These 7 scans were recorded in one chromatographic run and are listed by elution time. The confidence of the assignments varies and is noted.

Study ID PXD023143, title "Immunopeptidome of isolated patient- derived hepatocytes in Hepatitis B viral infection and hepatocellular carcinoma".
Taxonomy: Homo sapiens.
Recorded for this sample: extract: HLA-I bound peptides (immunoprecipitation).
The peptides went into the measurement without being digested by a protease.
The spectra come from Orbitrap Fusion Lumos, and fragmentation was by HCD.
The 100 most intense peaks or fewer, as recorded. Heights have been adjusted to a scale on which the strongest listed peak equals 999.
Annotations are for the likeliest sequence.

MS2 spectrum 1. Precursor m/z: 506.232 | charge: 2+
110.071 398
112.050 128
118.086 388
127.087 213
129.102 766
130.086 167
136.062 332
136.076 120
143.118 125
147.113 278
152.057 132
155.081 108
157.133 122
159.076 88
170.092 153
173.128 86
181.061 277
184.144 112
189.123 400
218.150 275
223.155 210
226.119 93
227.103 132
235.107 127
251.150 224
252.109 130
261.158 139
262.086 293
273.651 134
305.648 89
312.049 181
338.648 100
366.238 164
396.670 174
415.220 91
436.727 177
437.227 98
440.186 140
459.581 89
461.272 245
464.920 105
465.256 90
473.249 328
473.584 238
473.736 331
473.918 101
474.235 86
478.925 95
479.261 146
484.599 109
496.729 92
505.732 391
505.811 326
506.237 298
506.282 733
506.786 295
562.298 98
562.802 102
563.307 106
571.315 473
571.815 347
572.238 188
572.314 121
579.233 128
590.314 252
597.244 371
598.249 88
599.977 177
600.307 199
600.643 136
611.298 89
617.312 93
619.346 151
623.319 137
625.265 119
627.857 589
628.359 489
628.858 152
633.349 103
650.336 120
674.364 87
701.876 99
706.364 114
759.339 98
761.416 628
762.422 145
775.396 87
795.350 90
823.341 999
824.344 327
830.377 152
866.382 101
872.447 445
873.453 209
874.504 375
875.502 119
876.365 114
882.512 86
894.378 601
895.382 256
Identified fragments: 110.071 (H immonium), 118.086 (y(1)), 189.123 (y(2)), 252.109 (b(2)), 338.648 (b(6)-H2O++), 415.220 (y(4)), 474.235 (p-CH4SO++), 572.238 (PM(+15.99)TPE internal), 579.233 (b(5)-H2O), 597.244 (b(5)), 598.249 (b(5) M+1), 759.339 (b(7)-CH4SO), 795.350 (a(7)), 823.341 (b(7)), 824.344 (b(7) M+1), 830.377 (b(8)-CH4SO), 866.382 (a(8)), 876.365 (b(8)-H2O), 894.378 (b(8)), 895.382 (b(8) M+1)
ID: NHPM(+15.99)TPEAV
Confidence: 65%
Observed mass: 1010.449 Da

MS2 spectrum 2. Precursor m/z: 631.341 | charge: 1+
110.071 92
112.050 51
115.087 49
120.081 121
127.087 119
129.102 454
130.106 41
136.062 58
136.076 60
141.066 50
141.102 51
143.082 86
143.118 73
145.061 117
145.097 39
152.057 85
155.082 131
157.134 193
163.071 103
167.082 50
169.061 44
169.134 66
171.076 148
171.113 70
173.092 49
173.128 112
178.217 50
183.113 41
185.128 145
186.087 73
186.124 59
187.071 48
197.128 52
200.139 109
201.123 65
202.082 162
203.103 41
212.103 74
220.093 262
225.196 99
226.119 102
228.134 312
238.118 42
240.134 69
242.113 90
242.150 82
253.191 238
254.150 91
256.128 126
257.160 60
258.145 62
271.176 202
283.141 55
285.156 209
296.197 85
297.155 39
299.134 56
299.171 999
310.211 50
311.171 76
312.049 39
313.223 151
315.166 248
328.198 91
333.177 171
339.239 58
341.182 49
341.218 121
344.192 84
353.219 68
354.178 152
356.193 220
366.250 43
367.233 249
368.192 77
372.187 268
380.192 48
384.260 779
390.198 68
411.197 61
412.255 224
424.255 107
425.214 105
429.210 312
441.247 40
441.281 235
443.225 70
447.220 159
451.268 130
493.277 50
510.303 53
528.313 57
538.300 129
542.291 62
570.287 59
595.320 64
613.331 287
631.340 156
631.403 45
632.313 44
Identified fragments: 145.061 (y(2)-H2O), 157.134 (a(2)), 163.071 (y(2)), 185.128 (b(2)), 202.082 (y(3)-H2O), 220.093 (y(3)), 228.134 (LGG internal), 240.134 (LGS-H2O internal), 242.150 (b(3)), 258.145 (LGS internal), 271.176 (a(4)), 285.156 (GGLG internal), 299.171 (b(4)), 315.166 (y(4)-H2O), 333.177 (y(4)), 341.218 (LGGL internal), 372.187 (y(5)-H2O), 384.260 (a(5)), 390.198 (y(5)), 412.255 (b(5)), 429.210 (y(6)-H2O), 447.220 (y(6)), 451.268 (b(6)-H2O), 538.300 (b(7)-H2O), 542.291 (y(7)-H2O), 613.331 (p-H2O), 631.340 (p)
ID: ALGGLGSG
Confidence: 90%
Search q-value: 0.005
Observed mass: 630.334 Da

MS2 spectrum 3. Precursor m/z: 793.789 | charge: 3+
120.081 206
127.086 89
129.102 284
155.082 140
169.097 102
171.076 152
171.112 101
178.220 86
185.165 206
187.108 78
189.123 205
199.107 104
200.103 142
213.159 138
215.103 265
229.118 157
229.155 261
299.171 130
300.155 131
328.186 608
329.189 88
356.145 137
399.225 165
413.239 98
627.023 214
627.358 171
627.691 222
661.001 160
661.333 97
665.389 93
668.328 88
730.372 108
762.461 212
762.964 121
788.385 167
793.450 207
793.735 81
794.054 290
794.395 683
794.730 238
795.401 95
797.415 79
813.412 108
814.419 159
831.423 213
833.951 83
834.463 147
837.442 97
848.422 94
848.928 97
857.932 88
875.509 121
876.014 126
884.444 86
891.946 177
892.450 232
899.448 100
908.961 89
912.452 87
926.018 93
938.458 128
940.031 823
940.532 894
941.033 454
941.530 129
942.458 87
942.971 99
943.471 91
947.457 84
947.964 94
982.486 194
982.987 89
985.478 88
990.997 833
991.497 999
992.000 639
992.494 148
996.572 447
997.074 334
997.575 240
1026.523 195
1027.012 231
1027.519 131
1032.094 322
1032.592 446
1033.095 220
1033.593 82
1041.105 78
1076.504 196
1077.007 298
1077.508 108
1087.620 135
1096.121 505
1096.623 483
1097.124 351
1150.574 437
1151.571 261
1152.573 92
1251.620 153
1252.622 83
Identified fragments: 171.112 (y(2)-H2O), 185.165 (a(2)), 189.123 (y(2)), 213.159 (b(2)), 299.171 (y(3)-H2O), 300.155 (y(3)-NH3), 356.145 (PEE internal), 399.225 (PVTT internal), 413.239 (b(4)), 668.328 (PEEIAQ internal), 762.461 (b(14)++), 762.964 (b(14)++ M+1), 875.509 (b(16)++), 876.014 (b(16)++ M+1), 940.031 (b(17)++), 940.532 (b(17)++ M+1), 941.033 (b(17)++ M+2), 941.530 (b(17)++ M+3), 996.572 (b(18)++), 997.074 (b(18)++ M+1), 997.575 (b(18)++ M+2), 1032.094 (b(19)++), 1032.592 (b(19)++ M+1), 1033.095 (b(19)++ M+2), 1033.593 (b(19)++ M+3), 1096.121 (b(20)++), 1096.623 (b(20)++ M+1), 1097.124 (b(20)++ M+2)
ID: VIAELKKQSKPVTTPEEIAQVA
Confidence: 90%
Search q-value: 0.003
Taxon: Homo sapiens
Observed mass: 2378.345 Da

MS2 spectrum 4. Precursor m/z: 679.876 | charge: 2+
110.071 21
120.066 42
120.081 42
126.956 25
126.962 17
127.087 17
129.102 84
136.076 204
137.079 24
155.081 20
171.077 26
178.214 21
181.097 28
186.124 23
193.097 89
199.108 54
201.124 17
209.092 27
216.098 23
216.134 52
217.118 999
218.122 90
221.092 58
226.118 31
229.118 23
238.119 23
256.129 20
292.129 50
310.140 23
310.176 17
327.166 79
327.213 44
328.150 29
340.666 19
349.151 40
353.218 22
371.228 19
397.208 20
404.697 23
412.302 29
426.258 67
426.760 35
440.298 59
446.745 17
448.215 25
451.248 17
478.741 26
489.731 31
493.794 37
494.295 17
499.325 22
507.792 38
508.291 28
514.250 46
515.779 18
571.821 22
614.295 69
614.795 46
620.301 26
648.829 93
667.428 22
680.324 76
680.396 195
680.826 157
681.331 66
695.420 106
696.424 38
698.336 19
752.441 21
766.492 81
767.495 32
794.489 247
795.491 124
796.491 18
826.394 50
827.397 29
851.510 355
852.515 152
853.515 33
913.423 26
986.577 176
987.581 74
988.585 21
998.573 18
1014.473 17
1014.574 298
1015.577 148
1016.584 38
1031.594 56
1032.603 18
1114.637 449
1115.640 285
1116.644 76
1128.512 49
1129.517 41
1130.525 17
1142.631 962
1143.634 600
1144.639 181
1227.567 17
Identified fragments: 120.066 (y(1)), 136.076 (Y immonium), 137.079 (Y immonium M+1), 193.097 (GY-CO internal), 199.108 (y(2)-H2O), 217.118 (y(2)), 218.122 (y(2) M+1), 221.092 (GY internal), 226.118 (QP internal), 238.119 (PSA-H2O internal), 256.129 (PSA internal), 292.129 (YQ internal), 327.166 (y(3)-H2O), 327.213 (b(3)), 328.150 (y(3)-NH3), 349.151 (GYQ internal), 412.302 (a(4)), 426.258 (b(9)++), 426.760 (b(9)++ M+1), 440.298 (b(4)), 448.215 (VGYQ internal), 507.792 (b(10)++), 508.291 (b(10)++ M+1), 571.821 (b(11)++), 667.428 (a(7)), 695.420 (b(7)), 696.424 (b(7) M+1), 766.492 (a(8)), 767.495 (a(8) M+1), 794.489 (b(8)), 795.491 (b(8) M+1), 796.491 (b(8) M+2), 851.510 (b(9)), 852.515 (b(9) M+1), 853.515 (b(9) M+2), 986.577 (a(10)), 987.581 (a(10) M+1), 988.585 (a(10) M+2), 1014.574 (b(10)), 1015.577 (b(10) M+1), 1016.584 (b(10) M+2), 1114.637 (a(11)), 1115.640 (a(11) M+1), 1116.644 (a(11) M+2), 1142.631 (b(11)), 1143.634 (b(11) M+1), 1144.639 (b(11) M+2)
ID: LGRIPSAVGYQPT
Confidence: 99%
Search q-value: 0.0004
Taxon: Homo sapiens
Observed mass: 1357.737 Da

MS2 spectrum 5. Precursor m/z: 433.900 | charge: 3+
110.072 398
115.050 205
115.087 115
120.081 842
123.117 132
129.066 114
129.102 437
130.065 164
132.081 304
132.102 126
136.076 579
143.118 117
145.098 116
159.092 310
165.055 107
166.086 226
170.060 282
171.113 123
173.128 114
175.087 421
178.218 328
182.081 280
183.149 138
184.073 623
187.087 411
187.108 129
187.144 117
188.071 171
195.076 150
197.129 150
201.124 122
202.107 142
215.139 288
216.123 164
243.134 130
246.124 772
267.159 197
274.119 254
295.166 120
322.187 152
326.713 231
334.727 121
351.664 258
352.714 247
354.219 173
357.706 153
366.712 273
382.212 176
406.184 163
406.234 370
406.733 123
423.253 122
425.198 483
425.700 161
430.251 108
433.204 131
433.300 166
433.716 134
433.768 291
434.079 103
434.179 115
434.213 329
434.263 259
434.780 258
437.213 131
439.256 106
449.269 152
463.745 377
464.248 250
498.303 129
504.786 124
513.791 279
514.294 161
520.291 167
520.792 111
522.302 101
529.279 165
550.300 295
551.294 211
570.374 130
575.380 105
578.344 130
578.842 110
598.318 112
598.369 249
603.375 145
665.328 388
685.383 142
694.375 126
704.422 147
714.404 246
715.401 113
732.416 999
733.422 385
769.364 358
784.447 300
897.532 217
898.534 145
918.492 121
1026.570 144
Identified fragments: 110.072 (H immonium), 136.076 (Y immonium), 159.092 (W immonium), 182.081 (y(1)), 246.124 (a(2)), 274.119 (b(2)), 295.166 (y(2)), 449.269 (y(7)++), 498.303 (ELVR internal), 504.786 (y(8)-H2O++), 513.791 (y(8)++), 514.294 (y(8)++ M+1), 529.279 (y(4)), 551.294 (b(9)-NH3++), 598.318 (y(9)-NH3++), 685.383 (y(5)), 784.447 (y(6)), 897.532 (y(7)), 898.534 (y(7) M+1), 1026.570 (y(8))
ID: SWELVRPHIY
Confidence: 99%
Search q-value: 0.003
Taxon: Homo sapiens
Observed mass: 1298.678 Da

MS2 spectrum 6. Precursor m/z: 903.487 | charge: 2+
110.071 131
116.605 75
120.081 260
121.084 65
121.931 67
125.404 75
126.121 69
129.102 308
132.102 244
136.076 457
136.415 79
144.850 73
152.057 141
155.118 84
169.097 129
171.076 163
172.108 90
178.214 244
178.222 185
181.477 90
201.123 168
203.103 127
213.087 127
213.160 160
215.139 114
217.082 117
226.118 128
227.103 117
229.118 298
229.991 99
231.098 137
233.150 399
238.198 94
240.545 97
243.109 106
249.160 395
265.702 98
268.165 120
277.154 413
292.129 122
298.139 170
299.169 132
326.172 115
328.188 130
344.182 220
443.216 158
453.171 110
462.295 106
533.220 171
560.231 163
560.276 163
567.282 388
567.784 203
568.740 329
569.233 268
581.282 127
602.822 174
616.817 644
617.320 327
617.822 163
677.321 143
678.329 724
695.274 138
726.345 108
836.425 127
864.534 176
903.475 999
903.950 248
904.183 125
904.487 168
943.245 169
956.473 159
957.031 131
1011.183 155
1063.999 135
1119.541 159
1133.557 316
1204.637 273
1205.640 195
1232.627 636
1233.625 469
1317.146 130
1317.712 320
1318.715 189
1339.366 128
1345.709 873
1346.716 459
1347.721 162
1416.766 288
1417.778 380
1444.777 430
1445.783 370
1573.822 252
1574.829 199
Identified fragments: 132.102 (y(1)), 136.076 (Y immonium), 215.139 (y(2)-H2O), 233.150 (y(2)), 249.160 (a(2)), 277.154 (b(2)), 344.182 (y(3)-H2O), 567.282 (b(9)++), 567.784 (b(9)++ M+1), 616.817 (b(10)++), 617.320 (b(10)++ M+1), 617.822 (b(10)++ M+2), 1133.557 (b(9)), 1204.637 (a(10)), 1205.640 (a(10) M+1), 1232.627 (b(10)), 1233.625 (b(10) M+1), 1317.712 (a(11)), 1318.715 (a(11) M+1), 1345.709 (b(11)), 1346.716 (b(11) M+1), 1347.721 (b(11) M+2), 1444.777 (b(12)), 1445.783 (b(12) M+1), 1573.822 (b(13)), 1574.829 (b(13) M+1)
ID: IYIDQTRENVLVETL
Confidence: 99%
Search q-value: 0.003
Taxon: Homo sapiens
Observed mass: 1804.959 Da

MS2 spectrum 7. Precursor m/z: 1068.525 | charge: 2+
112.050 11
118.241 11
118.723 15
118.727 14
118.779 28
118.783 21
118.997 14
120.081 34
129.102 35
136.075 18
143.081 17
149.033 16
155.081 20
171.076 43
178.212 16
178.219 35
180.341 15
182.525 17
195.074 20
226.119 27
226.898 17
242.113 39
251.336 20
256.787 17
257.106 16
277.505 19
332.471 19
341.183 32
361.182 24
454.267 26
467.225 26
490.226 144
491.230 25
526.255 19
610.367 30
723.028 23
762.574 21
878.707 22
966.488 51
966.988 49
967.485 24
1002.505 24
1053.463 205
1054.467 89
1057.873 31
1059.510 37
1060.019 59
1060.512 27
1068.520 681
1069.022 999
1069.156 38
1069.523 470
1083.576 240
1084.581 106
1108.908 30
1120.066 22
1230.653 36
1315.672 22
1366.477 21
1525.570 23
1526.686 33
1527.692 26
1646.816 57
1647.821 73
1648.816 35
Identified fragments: 120.081 (F immonium), 155.081 (PG internal), 242.113 (b(2)), 341.183 (b(3)), 361.182 (y(3)), 454.267 (b(4)), 490.226 (y(4)), 491.230 (y(4) M+1), 610.367 (b(5)), 966.488 (b(17)++), 966.988 (b(17)++ M+1), 967.485 (b(17)++ M+2), 1053.463 (y(9)), 1054.467 (y(9) M+1), 1059.510 (p-H2O++), 1060.019 (p-NH3++), 1060.512 (p-NH3++ M+1), 1068.520 (p++), 1069.022 (p++ M+1), 1069.523 (p++ M+2), 1083.576 (b(10)), 1084.581 (b(10) M+1), 1230.653 (b(11)), 1526.686 (y(14)), 1527.692 (y(14) M+1), 1646.816 (b(15)), 1647.821 (b(15) M+1), 1648.816 (b(15) M+2)
ID: (+42.01)-AQVLRGTVTDFPGFDERAD
Confidence: 99%
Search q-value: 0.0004
Taxon: Homo sapiens
Observed mass: 2135.035 Da